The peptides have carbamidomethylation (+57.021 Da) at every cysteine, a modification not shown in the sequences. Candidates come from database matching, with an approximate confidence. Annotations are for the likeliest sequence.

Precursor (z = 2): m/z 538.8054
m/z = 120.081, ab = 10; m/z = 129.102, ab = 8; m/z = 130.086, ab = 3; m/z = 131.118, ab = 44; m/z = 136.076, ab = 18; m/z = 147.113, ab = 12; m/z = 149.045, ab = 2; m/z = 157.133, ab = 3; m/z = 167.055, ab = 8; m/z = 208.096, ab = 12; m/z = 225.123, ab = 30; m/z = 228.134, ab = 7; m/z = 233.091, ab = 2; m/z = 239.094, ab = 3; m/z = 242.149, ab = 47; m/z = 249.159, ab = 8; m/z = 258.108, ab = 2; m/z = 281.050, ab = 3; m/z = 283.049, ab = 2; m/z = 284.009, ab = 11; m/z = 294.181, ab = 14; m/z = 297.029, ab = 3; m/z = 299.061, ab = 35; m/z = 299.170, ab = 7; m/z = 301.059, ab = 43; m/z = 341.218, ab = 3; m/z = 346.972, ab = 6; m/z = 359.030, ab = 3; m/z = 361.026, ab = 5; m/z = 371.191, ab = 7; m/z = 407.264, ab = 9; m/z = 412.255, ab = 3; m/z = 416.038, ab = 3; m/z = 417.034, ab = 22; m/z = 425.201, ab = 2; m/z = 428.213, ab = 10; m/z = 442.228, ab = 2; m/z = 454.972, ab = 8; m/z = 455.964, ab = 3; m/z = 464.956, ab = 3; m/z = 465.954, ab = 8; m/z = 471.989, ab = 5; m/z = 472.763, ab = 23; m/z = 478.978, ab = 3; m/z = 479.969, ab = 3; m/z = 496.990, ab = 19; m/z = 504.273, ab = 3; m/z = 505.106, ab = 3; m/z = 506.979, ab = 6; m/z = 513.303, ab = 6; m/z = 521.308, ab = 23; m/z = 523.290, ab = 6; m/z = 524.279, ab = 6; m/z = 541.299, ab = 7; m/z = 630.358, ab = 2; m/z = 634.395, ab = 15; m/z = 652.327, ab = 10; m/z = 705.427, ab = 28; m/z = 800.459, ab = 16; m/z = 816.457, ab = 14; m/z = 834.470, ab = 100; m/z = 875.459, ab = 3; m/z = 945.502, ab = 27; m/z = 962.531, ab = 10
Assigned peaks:
147.113 y1 +K
294.181 y2 +F
407.264 y3 +L
521.308 y4 +N
634.395 y5 +L
705.427 y6 +A
834.470 y7 +E
962.531 y8 +Q
242.149 b2 +LQ
371.191 b3 +E
442.228 b4 +A
129.102 y1-H2O
130.086 y1-NH3
816.457 y7-H2O
945.502 y8-NH3
472.763 y8-H2O^2+
225.123 b2-NH3
425.201 b4-NH3
652.327 b6-NH3
228.134 int(LN)
258.108 int(QE)
299.170 int(ALN)
341.218 int(LNL)
412.255 int(ALNL)
428.213 int(EALN)
120.081 immonium F
Proposed peptides:
1) LQEALNLFK isolated at M+1 [0.90]
Modified residues: none
Molecular formula: C50H82N12O14
Explained intensity: 55%
Protein: Guanine nucleotide-binding protein G(s) subunit alpha isoforms short (GNAS, P63092)
Residues: 266-274
Organism: Homo sapiens
Residues the ladder does not order: none

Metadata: Sample origin: Homo sapiens. The digesting enzyme was trypsin. For these spectra the fragmentation method was HCD.